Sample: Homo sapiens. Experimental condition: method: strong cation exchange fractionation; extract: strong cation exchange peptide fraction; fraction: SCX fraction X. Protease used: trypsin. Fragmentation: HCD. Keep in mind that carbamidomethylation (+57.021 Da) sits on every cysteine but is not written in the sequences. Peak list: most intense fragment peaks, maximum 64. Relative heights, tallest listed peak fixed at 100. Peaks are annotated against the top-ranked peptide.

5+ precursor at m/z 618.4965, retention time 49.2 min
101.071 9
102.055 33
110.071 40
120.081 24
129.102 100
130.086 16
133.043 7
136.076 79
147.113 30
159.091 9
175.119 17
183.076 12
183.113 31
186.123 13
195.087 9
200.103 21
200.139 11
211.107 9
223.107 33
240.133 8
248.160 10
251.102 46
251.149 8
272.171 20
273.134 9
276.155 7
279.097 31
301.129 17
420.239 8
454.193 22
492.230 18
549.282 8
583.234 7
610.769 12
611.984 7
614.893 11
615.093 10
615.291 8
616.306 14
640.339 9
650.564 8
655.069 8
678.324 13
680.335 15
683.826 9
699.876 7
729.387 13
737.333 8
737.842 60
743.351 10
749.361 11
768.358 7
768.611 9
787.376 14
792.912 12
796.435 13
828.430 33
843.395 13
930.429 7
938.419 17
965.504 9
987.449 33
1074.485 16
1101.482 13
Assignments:
147.11  y1
276.16  y2
640.34  y5
420.24  y7^2
549.28  y9^2
678.32  y11^2
129.10  y1-18
130.09  y1-17
211.11  b2-17
454.19  b4-18
583.23  b5-18
737.33  b12-17^2
101.07  a1
200.14  a2
614.89  p-17^5
102.06  imm E
110.07  imm H
120.08  imm F
615.09  p-17^5 isotope
615.29  p-17^5 2nd isotope
Call: QVEDEKNSFREQLEEEEEAKHNLEK as its M+1 isotope, strong
Modified residues: none
Monoisotopic mass: 3086.4429 Da
Cleavages seen: 6 of 24
Protein: Myosin-9 (MYH9, P35579)
Precursor neutral mass: 3087.446 Da (M+1 peak)